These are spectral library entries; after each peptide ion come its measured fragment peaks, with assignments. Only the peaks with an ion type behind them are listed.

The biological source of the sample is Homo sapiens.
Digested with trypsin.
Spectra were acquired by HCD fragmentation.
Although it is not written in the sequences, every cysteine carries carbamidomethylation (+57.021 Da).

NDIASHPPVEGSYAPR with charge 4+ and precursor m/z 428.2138
102.056,111 (E immonium)
110.072,300 (H immonium)
112.088,54 (R-NH3 immonium)
136.076,999 (Y immonium)
141.103,40 (internal AP-CO)
158.093,101 (y1-NH3)
167.118,38 (internal PP-CO)
169.098,40 (internal AP)
169.134,113 (internal PV-CO)
175.120,490 (y1)
195.114,34 (internal PP)
197.129,95 (internal PV)
202.083,116 (a2)
230.078,239 (b2)
235.121,36 (internal HP)
255.146,162 (y2-NH3)
272.172,503 (y2)
278.127,37 (internal ASH-H2O)
294.183,71 (internal PPV)
296.137,70 (internal ASH)
343.163,92 (b3)
343.210,400 (y3)
393.189,33 (internal ASHP)
423.228,67 (internal PPVE)
480.247,92 (internal PPVEG)
506.275,222 (y4)
527.771,35 (y10-H2O^2)
567.282,34 (internal PPVEGS)
638.289,39 (b6)
650.326,85 (y6)
761.359,42 (y7-H2O)
779.363,34 (y7)
957.476,43 (y9-H2O)
Match probability: 0.99